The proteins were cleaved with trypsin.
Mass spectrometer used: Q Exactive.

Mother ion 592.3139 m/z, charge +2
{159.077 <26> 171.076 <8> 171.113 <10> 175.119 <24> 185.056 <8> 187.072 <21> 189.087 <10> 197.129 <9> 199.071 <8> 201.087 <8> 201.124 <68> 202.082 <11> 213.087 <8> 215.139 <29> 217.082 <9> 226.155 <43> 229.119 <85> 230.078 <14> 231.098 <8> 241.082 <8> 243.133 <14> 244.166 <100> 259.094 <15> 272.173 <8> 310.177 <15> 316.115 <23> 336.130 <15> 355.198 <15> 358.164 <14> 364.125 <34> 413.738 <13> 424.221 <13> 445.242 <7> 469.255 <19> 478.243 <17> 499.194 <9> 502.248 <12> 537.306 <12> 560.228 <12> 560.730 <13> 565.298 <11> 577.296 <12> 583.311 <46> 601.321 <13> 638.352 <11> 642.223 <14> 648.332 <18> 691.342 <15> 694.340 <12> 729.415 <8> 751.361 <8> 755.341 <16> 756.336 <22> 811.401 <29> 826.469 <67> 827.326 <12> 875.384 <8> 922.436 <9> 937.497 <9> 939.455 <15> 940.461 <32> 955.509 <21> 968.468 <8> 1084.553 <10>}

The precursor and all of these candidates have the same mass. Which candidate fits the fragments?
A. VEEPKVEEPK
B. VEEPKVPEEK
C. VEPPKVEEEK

A

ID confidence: almost certain, 99%
Peaks accounted for: 244.166 (y(2)), 502.248 (y(4)), 601.321 (y(5)), 729.415 (y(6)), 826.469 (y(7)), 413.738 (y(7)^2), 955.509 (y(8)), 1084.553 (y(9)), 229.119 (b(2)), 358.164 (b(3)), 583.311 (b(5)), 940.461 (b(8)), 226.155 (y(2)-H2O), 355.198 (y(3)-H2O), 937.497 (y(8)-H2O), 469.255 (y(8)-H2O^2), 565.298 (b(5)-H2O), 201.124 (a(2)), 231.098 (internal EE-CO), 241.082 (internal EE-H2O), 259.094 (internal EE)